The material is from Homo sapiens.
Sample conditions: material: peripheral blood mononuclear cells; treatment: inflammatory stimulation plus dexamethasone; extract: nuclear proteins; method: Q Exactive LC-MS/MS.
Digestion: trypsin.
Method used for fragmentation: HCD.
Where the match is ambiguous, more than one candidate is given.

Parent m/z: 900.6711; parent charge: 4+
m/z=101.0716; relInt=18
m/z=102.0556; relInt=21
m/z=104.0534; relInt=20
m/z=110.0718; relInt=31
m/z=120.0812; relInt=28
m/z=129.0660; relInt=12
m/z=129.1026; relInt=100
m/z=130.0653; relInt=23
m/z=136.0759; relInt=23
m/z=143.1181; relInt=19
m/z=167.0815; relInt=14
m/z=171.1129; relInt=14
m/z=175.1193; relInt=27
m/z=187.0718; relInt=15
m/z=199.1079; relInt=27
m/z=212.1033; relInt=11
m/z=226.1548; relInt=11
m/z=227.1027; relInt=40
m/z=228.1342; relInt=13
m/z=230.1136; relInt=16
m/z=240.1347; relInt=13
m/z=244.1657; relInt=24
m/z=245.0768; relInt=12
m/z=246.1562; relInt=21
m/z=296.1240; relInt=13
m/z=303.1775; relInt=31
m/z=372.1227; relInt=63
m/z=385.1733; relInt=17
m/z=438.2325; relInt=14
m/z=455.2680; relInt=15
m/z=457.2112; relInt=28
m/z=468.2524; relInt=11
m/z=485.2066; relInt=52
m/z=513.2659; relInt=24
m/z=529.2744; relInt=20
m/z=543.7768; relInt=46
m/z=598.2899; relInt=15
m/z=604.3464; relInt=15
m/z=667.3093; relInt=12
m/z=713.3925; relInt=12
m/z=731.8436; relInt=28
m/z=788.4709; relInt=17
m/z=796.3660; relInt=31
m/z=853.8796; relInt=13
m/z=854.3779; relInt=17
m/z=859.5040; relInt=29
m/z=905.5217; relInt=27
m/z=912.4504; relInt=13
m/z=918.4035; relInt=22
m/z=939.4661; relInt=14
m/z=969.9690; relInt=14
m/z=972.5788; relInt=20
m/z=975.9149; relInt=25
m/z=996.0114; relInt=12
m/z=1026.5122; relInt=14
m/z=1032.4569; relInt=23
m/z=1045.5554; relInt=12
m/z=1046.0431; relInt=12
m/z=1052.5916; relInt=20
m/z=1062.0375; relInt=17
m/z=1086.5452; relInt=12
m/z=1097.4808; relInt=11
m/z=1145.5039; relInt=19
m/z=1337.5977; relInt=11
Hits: {"[Gln->pyro-Glu]-QEMLLSLKPSEAPELDEDEGFGDWSQRPEQR": 0.99}
Chemical formula: C155H235N41O56S
Monoisotopic mass: 3598.6522 Da
Error: +0.9 ppm
Bond coverage: 15 of 30
Organism: Homo sapiens
Observed mass: 3598.655 Da
Peak annotations: imm(Q) (101.0716) | imm(E) (102.0556) | imm(M) (104.0534) | imm(F) (120.0812) | y1 (175.1193) | y2 (303.1775) | b3 (372.1227) | internal PSEA (385.1733) | a4 (457.2112) | b4 (485.2066) | y4 (529.2744) | y8^2 (543.7768) | b5 (598.2899) | b6-18 (667.3093) | y12^2 (731.8436) | y13^2 (796.3660) | y14^2 (853.8796) | y14^2+i (854.3779) | y15^2 (918.4035) | y16^2 (975.9149) | y17^2 (1032.4569) | y8 (1086.5452) | y19^2 (1145.5039) | y23^2 (1337.5977)